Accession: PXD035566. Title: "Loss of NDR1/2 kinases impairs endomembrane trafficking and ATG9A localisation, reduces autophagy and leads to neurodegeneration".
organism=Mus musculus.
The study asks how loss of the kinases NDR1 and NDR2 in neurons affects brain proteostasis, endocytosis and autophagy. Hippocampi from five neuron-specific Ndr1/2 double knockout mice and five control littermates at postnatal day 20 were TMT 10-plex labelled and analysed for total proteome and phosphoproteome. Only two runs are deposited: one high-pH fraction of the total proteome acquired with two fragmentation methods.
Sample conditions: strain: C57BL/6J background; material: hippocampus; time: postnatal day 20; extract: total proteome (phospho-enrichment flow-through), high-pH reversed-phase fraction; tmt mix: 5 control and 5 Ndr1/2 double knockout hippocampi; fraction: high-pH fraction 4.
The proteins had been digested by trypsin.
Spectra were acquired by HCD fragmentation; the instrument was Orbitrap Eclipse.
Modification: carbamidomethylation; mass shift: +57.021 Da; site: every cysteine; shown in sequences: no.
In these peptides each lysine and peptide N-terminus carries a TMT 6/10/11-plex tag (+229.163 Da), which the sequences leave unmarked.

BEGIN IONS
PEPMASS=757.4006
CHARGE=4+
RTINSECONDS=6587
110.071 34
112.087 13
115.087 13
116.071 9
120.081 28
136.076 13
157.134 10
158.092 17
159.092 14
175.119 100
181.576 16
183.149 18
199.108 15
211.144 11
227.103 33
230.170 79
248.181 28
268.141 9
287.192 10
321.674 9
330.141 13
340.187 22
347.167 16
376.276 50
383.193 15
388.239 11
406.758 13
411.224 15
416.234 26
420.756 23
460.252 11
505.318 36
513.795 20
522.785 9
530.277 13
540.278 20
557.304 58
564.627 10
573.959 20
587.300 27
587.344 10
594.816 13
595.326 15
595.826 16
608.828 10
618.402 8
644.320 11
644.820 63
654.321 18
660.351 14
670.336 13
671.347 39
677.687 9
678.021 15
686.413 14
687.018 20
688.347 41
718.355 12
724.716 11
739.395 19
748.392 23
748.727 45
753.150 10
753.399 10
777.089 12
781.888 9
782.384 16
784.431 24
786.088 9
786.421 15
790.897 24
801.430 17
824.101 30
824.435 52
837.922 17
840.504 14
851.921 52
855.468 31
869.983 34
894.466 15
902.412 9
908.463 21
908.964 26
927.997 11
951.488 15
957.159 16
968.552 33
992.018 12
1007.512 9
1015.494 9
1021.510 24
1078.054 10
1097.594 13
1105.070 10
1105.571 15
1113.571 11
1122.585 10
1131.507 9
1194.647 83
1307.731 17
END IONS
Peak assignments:
y1+ +R: 175.12
y3+ +GD: 347.17
y4+ +L: 460.25
y5+ +P: 557.30
y6+ +N: 671.35
y7+ +I: 784.43
y8+ +A: 855.47
y9+ +L: 968.55
y10+ +E: 1097.59
y11+ +P: 1194.65
y12+ +I: 1307.73
y15++ +FQR: 869.98
y17++ +ED: 992.02
b1+ +G: 287.19
b2+ +E: 416.23
b3+ +N: 530.28
b4+ +G: 587.30
b5+ +T: 688.35
b6+ +L: 801.43
b8++ +SR: 522.79
b10++ +ED: 644.82
b11++ +F: 718.36
b12++ +Q: 782.38
b13+++ +R: 573.96
b16+++ +IPE: 687.02
b17+++ +L: 724.72
b18+++ +A: 748.39
b19+++ +I: 786.09
b20+++ +N: 824.10
b24+++: 951.49
y1-NH3+: 158.09
y3-NH3+: 330.14
y5-NH3+: 540.28
y6-NH3+: 654.32
y19-NH3++: 1105.07
b5-H2O+: 670.34
b13-NH3++: 851.92
b14-NH3++: 908.46
b16-NH3++: 1021.51
b17-NH3++: 1078.05
a2+: 388.24
a5+: 660.35
p-NH3++++: 753.15
internal IP-CO: 183.15
internal PE-CO: 199.11
internal IP: 211.14
internal PE: 227.10
internal IPE: 340.19
internal PLGD: 383.19
internal PELA: 411.22
Imm-R-NH3: 112.09
Imm-F: 120.08
intact tag: 230.17
b18+++ isotope: 748.73
p-NH3++++ isotope: 753.40
b19+++ isotope: 786.42
b20+++ isotope: 824.44
b14-NH3++ isotope: 908.96
y19-NH3++ isotope: 1105.57
Proposed peptides:
1. GENGTLSREDFQRIPELAINPLGDR (0.99)
Molecular formula: C127[13C]4H213N38[15N]O43
Calculated mass: 3025.5784 Da
Precursor mass error: -1.7 ppm
Share of listed intensity explained: 70%
Backbone bonds with an ion: 21 of 24
Order not fixed by the main ion series: S7-R8, E9-D10, G23-D24